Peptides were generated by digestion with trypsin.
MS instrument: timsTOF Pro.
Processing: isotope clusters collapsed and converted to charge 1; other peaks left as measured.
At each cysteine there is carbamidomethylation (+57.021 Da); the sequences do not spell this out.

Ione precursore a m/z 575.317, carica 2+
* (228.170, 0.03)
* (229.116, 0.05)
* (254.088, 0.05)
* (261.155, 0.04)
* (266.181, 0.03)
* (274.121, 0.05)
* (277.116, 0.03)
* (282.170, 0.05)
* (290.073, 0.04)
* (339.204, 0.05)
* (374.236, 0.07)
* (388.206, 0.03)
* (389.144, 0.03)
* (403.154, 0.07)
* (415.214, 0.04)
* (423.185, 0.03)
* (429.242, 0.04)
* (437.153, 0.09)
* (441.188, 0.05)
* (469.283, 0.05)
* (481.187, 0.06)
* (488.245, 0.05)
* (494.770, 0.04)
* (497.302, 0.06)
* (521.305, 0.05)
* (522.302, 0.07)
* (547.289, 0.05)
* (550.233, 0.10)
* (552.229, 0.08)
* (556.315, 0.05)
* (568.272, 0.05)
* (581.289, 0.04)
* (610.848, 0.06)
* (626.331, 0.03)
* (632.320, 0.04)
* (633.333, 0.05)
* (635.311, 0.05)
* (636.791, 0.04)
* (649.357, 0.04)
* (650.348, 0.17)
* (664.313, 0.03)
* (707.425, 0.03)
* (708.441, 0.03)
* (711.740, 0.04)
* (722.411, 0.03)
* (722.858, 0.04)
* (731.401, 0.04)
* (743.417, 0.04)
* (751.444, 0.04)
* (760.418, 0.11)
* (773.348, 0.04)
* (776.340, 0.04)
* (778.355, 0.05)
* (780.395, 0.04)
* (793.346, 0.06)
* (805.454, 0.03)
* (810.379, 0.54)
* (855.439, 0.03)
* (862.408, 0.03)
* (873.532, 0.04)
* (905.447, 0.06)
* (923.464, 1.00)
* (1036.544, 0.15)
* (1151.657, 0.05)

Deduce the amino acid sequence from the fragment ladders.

The neutral mass is 1148.619 Da for the 2+ precursor at m/z 575.317.

From the C-terminus, the y series, with water plus one proton (19.018) as its origin:
y2 261.155: +242.137 = a gap, perhaps E + L/I, or K + N
y3 374.236: +113.081 = L/I
y4 521.305: +147.069 = F
y5 650.348: +129.043 = E
y6 810.379: +160.031 = C(+57.02)
y7 923.464: +113.085 = L/I
y8 1036.544: +113.080 = L/I
From the end of the y ladder to the whole peptide (MH+): 113.08 = L/I

Together the steps give LLLCEFL[gap 242.137], with each open stretch written as its mass. Any L could be I.

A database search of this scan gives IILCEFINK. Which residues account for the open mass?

The gap of 242.137 is NK, calculated 242.138.
Calculated mass 1148.626 Da; observed 1148.619 Da.

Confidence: 99%
Fragment matches:
261.155  y2
274.121  int LC
277.116  int EF
374.236  y3
521.305  y4
550.233  int LCEF
650.348  y5
793.346  y6-17
810.379  y6
905.447  y7-18
923.464  y7
1036.544  y8